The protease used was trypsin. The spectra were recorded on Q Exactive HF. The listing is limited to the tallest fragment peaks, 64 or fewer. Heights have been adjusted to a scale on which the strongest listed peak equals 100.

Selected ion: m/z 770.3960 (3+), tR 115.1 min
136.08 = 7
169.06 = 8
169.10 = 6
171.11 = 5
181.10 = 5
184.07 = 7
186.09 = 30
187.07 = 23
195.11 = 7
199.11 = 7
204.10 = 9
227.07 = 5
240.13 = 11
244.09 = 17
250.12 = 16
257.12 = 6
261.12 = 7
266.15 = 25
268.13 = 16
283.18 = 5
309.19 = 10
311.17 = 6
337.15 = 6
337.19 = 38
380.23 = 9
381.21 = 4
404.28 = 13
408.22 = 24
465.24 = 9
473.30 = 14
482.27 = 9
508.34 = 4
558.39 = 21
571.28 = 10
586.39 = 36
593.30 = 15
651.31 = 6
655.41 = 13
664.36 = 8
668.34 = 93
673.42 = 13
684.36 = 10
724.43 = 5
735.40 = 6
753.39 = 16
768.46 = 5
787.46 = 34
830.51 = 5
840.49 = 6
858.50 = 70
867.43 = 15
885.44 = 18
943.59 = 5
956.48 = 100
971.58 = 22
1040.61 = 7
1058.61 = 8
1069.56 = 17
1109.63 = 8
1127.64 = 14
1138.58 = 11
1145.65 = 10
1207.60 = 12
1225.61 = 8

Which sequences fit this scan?
(tmtpro)-VS(ph)LSNALSSPTSLPPAAAGQG
Confidence: 99%

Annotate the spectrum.
169.10 internal-PA
171.11 internal-PT-CO
181.10 internal-PT-H2O
186.09 y2-H2O
187.07 y2-NH3
195.11 internal-PP
199.11 internal-PT
204.10 y2
240.13 internal-PAA
244.09 y3-NH3
257.12 internal-AGQ
261.12 y3
266.15 internal-PPA
311.17 internal-PAAA
337.19 internal-PPAA
404.28 b1
408.22 internal-PPAAA
465.24 internal-PPAAAG
473.30 b2-H3PO4
571.28 b2
586.39 b3-H3PO4
651.31 y8-NH3
668.34 y8
673.42 b4-H3PO4
684.36 b3
753.39 b4-H2O
787.46 b5-H3PO4
858.50 b6-H3PO4
867.43 b5-H2O
885.44 b5
956.48 b6
971.58 b7-H3PO4
1058.61 b8-H3PO4
1069.56 b7
1138.58 b8-H2O
1145.65 b9-H3PO4
1225.61 b9-H2O

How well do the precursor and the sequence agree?
Calculated m/z 770.3952 implies an error of +1.1 ppm.

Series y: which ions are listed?
y2, y3 and y8.

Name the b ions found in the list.
b1, b2, b3, b5, b6 and b7.